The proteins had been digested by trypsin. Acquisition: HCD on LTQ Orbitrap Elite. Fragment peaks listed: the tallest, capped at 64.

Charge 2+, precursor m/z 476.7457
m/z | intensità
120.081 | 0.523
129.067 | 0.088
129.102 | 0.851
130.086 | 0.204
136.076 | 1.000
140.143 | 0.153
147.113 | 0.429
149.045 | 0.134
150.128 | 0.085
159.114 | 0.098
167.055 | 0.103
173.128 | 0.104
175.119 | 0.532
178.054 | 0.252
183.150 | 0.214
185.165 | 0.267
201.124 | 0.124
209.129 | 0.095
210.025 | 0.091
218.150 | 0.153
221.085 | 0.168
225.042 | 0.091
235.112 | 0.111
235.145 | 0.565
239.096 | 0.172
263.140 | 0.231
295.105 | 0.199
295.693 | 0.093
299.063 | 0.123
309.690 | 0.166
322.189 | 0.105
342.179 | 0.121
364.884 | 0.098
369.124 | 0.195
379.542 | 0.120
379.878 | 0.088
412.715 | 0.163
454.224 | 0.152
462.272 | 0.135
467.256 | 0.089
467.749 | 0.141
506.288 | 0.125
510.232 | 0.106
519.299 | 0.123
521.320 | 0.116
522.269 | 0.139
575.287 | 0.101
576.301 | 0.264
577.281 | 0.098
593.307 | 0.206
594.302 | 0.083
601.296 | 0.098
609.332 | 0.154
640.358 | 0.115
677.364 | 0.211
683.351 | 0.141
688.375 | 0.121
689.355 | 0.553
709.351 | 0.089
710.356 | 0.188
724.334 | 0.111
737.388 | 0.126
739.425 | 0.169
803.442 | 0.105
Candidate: GAFTGAVSSR
Confidence: 0.80
Other possibilities: something unlisted (0.20)
Neutral mass: 951.477 Da
What each peak is: y1 = 175.119, y5 = 519.299, y6 = 576.301, y7 = 677.364, y8(2+) = 412.715, b2 = 129.067, prec-H2O(2+) = 467.749, imm. F = 120.081